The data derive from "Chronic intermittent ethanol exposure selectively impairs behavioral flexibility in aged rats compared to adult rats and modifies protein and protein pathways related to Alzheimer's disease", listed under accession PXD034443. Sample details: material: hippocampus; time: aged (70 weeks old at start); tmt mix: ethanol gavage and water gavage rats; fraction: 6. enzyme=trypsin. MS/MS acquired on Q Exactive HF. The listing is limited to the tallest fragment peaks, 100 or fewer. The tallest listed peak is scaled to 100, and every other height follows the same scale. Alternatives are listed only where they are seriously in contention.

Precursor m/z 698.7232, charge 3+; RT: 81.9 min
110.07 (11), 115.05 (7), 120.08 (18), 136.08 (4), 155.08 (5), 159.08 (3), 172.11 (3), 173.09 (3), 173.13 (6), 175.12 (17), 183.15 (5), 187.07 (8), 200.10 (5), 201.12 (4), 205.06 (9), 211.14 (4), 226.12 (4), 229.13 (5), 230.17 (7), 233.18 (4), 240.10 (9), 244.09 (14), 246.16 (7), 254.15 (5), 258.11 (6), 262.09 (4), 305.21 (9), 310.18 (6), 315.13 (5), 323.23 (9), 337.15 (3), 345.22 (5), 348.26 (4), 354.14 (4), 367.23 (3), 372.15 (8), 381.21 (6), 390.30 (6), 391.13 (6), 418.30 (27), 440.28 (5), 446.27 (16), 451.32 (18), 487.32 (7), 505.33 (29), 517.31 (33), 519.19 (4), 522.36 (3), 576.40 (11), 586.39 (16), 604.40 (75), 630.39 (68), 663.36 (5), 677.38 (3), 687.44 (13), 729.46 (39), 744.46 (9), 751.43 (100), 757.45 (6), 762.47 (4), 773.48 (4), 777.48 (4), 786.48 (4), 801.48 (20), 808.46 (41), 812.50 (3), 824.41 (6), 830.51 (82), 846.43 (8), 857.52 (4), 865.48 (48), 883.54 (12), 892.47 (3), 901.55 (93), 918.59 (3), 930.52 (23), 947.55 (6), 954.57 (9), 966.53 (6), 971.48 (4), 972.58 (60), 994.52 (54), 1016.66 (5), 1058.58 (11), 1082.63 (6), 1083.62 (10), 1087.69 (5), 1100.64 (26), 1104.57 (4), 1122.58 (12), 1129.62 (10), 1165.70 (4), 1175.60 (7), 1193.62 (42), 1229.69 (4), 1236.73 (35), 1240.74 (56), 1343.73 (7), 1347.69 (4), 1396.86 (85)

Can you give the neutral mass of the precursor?
The expression (m/z − 1.00728) × 3 evaluates to 2093.148 Da.

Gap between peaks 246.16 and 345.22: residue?
Measured gap 99.06 versus residue mass 99.07: a match to valine (V).

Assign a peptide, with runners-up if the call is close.
(tmtpro)-ISVM(ox)GGEQAATVLATVAR 99%

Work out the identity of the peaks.
* 115.05 = int(GG)
* 155.08 = int(AT-18)
* 159.08 = int(GE-28)
* 172.11 = int(QA-28)
* 173.09 = int(AT)
* 173.13 = int(TV-28)
* 175.12 = y1
* 187.07 = int(GE)
* 200.10 = int(QA)
* 201.12 = int(TV)
* 205.06 = int(M(ox)G)
* 229.13 = y2-17
* 240.10 = int(EQ-18)
* 244.09 = int(GGE)
* 246.16 = y2
* 258.11 = int(EQ)
* 262.09 = int(M(ox)GG)
* 305.21 = intact tag
* 315.13 = int(GEQ)
* 345.22 = y3
* 372.15 = int(GGEQ)
* 390.30 = a1
* 391.13 = int(M(ox)GGE)
* 418.30 = b1
* 446.27 = y4
* 487.32 = b2-18
* 505.33 = b2
* 517.31 = y5
* 576.40 = a3
* 586.39 = b3-18
* 604.40 = b3
* 630.39 = y6
* 663.36 = y14-18^2
* 687.44 = b4-64
* 729.46 = y7
* 744.46 = b5-64
* 751.43 = b4
* 801.48 = b6-64
* 808.46 = b5
* 812.50 = y8-18
* 830.51 = y8
* 865.48 = b6
* 883.54 = y9-18
* 901.55 = y9
* 930.52 = b7-64
* 954.57 = y10-18
* 966.53 = a7
* 972.58 = y10
* 994.52 = b7
* 1058.58 = b8-64
* 1082.63 = y11-18
* 1083.62 = y11-17
* 1100.64 = y11
* 1104.57 = b8-18
* 1122.58 = b8
* 1129.62 = b9-64
* 1175.60 = b9-18
* 1193.62 = b9
* 1229.69 = y12
* 1343.73 = y14
* 1347.69 = b11-18

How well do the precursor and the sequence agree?
The m/z should be 698.7231 in theory, so the error is +0.1 ppm.

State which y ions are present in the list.
y1, y2, y3, y4, y5, y6, y7, y8, y9, y10, y11, y12 and y14.